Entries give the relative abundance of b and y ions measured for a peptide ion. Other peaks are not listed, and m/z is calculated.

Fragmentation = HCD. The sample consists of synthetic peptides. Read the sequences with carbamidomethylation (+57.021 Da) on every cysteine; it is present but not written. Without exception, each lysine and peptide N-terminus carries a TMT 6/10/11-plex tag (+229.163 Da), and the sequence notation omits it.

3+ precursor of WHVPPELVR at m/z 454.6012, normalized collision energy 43
[175.119,51] = y1
[274.187,8] = y2
[277.158,10] = b2^2+
[307.187,24] = y5^2+
[355.713,8] = y6^2+
[387.271,32] = y3
[416.250,97] = b1
[516.314,34] = y4
[553.308,92] = b2
[613.367,100] = y5
[652.377,8] = b3
[710.420,43] = y6

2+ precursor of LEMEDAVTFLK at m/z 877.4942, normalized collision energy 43
[343.254,65] = b1
[376.276,82] = y1
[472.297,89] = b2
[489.360,35] = y2
[603.337,23] = b3
[636.428,21] = y3
[732.380,19] = b4
[737.476,25] = y4
[836.544,6] = y5
[847.407,100] = b5
[907.581,10] = y6
[918.444,44] = b6
[1017.512,19] = b7
[1022.608,3] = y7
[1118.560,8] = b8
[1151.651,1] = y8
[1265.629,2] = b9
[1282.691,2] = y9
[1378.713,1] = b10

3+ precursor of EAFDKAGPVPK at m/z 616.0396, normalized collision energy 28
[237.168,2] = y2^2+
[359.213,17] = b1
[376.276,4] = y1
[430.250,7] = b2
[473.328,67] = y2
[525.305,21] = b5^2+
[560.824,34] = b6^2+
[572.397,2] = y3
[577.318,2] = b3
[577.887,100] = y7^2+
[589.335,41] = b7^2+
[635.400,5] = y8^2+
[637.861,7] = b8^2+
[669.450,10] = y4
[687.395,33] = b9^2+
[692.345,32] = b4
[708.934,5] = y9^2+
[726.471,9] = y5
[744.453,10] = y10^2+

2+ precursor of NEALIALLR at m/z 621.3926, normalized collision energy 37
[175.119,100] = y1
[288.203,9] = y2
[344.213,22] = b1
[385.268,2] = y7^2+
[401.287,5] = y3
[472.324,10] = y4
[473.256,32] = b2
[544.293,39] = b3
[585.408,9] = y5
[657.377,99] = b4
[698.492,9] = y6
[769.529,33] = y7
[770.461,58] = b5
[841.498,93] = b6
[898.572,21] = y8
[954.582,35] = b7

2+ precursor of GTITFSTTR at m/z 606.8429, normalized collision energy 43
[175.119,100] = y1
[276.167,18] = y2
[287.192,26] = b1
[377.214,9] = y3
[388.239,69] = b2
[464.246,11] = y4
[501.323,60] = b3
[602.371,84] = b4
[611.315,10] = y5
[712.362,11] = y6
[749.440,22] = b5
[825.446,6] = y7
[836.472,14] = b6
[926.494,5] = y8
[937.519,2] = b7

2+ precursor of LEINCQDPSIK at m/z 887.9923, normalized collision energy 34
[343.254,13] = b1
[376.276,35] = y1
[472.297,26] = b2
[489.360,6] = y2
[576.392,2] = y3
[585.381,12] = b3
[673.445,100] = y4
[699.424,9] = b4
[788.472,5] = y5
[859.455,5] = b5
[916.530,1] = y6
[987.513,4] = b6
[1076.561,2] = y7
[1102.540,55] = b7
[1190.604,7] = y8
[1286.625,2] = b9
[1303.688,4] = y9
[1399.709,4] = b10
[1432.730,2] = y10

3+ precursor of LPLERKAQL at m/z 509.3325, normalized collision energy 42
[132.102,5] = y1
[260.160,2] = y2
[343.254,100] = b1
[419.771,6] = b5^2+
[422.782,12] = y5^2+
[440.307,7] = b2
[487.303,3] = y6^2+
[543.845,2] = y7^2+
[553.391,23] = b3
[592.372,57] = y8^2+
[682.434,10] = b4
[688.456,8] = y4
[838.535,4] = b5
[1183.736,4] = y8

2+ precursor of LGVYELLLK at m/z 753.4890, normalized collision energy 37
[343.254,61] = b1
[376.276,100] = y1
[400.276,61] = b2
[489.360,65] = y2
[499.344,77] = b3
[602.444,53] = y3
[662.407,39] = b4
[715.528,45] = y4
[791.450,88] = b5
[844.570,33] = y5
[904.534,76] = b6
[1007.634,58] = y6
[1017.618,76] = b7
[1106.702,11] = y7
[1130.702,34] = b8
[1163.724,50] = y8

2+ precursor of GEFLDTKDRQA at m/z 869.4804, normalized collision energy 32
[287.192,6] = b1
[374.215,78] = y3
[416.234,21] = b2
[474.277,29] = y6^2+
[489.242,6] = y4
[531.791,2] = y7^2+
[563.303,12] = b3
[661.867,13] = y9^2+
[676.387,9] = b4
[682.877,12] = b8^2+
[726.388,4] = y10^2+
[760.927,30] = b9^2+
[791.414,100] = b5
[824.957,16] = b10^2+
[846.500,6] = y5
[892.461,2] = b6
[947.547,66] = y6
[1062.574,8] = y7
[1175.658,5] = y8
[1249.719,2] = b7
[1322.727,8] = y9
[1364.746,25] = b8
[1451.769,2] = y10